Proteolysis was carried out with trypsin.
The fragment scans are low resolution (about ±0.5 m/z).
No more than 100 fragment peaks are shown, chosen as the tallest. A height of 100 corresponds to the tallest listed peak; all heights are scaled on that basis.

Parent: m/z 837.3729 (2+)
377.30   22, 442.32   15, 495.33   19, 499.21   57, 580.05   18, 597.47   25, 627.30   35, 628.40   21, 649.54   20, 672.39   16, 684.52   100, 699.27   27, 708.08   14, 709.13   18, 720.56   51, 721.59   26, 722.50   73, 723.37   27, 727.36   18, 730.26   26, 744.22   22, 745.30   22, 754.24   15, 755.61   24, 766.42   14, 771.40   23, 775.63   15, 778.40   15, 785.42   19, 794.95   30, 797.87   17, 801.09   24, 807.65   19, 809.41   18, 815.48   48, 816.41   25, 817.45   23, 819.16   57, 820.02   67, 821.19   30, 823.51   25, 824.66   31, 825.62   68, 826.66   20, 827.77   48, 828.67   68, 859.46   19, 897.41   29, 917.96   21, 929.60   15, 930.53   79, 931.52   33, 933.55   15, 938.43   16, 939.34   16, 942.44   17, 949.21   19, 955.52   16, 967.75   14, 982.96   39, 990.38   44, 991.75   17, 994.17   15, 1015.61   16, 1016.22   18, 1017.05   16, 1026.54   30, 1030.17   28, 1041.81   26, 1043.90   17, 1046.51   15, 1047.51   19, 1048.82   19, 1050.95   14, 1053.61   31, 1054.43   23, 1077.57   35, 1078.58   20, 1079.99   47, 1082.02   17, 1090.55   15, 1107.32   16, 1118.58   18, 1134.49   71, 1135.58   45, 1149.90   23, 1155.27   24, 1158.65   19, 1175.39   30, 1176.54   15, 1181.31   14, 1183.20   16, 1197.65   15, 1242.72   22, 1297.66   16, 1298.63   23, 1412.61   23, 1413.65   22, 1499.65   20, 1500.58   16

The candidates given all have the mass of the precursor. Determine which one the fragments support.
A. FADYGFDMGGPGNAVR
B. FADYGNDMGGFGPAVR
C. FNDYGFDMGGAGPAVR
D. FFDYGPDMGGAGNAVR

C, i.e. FNDYGFDMGGAGPAVR. b and y ions matched: 4 for A, 4 for B, 19 for C and 4 for D.

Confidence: near certain, 99%
Assignments:
377.30,b3
442.32,y4
499.21,y5
627.30,y7
649.54,y13++
684.52,y8
727.36,b6-NH3
744.22,b6
815.48,y9
816.41,y9 13C
828.67,precursor-H2O++
859.46,b7
930.53,y10
931.52,y10 13C
990.38,b8
1047.51,b9
1077.57,y11
1078.58,y11 13C
1134.49,y12
1135.58,y12 13C
1175.39,b11
1176.54,b11 13C
1297.66,y13
1412.61,y14
1413.65,y14 13C
1499.65,b15
1500.58,b15 13C